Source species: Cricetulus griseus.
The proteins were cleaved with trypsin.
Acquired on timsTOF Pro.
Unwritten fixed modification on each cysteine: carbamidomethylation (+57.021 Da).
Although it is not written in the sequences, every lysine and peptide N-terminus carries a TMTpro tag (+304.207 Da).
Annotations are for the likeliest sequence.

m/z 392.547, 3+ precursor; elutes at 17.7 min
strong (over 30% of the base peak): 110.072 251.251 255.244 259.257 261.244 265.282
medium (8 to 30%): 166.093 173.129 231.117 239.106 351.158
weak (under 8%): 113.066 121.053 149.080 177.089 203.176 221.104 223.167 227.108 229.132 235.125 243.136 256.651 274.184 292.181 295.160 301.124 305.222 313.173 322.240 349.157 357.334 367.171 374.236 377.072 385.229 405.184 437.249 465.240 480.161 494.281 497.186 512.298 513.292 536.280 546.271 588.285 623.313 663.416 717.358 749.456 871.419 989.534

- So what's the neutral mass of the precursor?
  1174.619 Da, found by subtracting 1.00728 from the m/z and multiplying the difference by 3.

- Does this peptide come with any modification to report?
  No, none.

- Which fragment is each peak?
  m/z 110.07: imm. H
m/z 437.25: a1
m/z 274.18: y2
m/z 512.30: y4
m/z 465.24: b1
m/z 536.28: b2
m/z 367.17: int. QHT
m/z 494.28: y4-H2O
m/z 256.65: y4++

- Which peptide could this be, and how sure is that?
  CAQHTVR, strong

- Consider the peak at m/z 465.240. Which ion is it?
  Peak m/z 465.240 -> b1: the first residue (C), charge 1+.